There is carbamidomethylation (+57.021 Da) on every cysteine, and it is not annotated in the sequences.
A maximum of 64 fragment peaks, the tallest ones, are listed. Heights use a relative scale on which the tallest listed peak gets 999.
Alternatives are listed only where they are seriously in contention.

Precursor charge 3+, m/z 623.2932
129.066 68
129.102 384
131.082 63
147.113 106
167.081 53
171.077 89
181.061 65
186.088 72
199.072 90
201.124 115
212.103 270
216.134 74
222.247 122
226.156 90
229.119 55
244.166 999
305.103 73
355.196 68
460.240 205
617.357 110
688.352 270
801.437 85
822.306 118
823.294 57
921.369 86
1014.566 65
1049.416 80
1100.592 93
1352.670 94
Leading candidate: ESGQEGHDVQIDISEPK 90%
Molecular formula: C77H122N22O32
Theoretical neutral mass: 1866.8595 Da
Matched intensity: 68%
Backbone bonds with an ion: 5 of 16
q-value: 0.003
From protein: Uncharacterized protein (SMACR_01923, A0A8S8ZCA2)
Position in protein: 137-153
Neutral mass: 1866.858 Da
Residues the ladder does not order: E1-Q10, D12-I13, S14-E15
Annotation:
m/z 129.102: y1-H2O
m/z 147.113: y1
m/z 186.088: internal-GQ
m/z 199.072: b2-H2O
m/z 201.124: internal-IS
m/z 226.156: y2-H2O
m/z 229.119: internal-ID
m/z 244.166: y2
m/z 355.196: y3-H2O
m/z 460.240: y4
m/z 688.352: y6
m/z 801.437: y7
m/z 822.306: b8-H2O
m/z 823.294: b8-NH3
m/z 921.369: b9-H2O

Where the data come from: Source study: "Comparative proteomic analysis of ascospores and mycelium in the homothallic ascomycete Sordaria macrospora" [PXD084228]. Sampled organism(s): Sordaria macrospora. Conditions of this sample: genotype: wild type; medium: SWG medium. Enzyme used for proteolysis: trypsin. MS instrument: Q Exactive HF | fragmentation: HCD.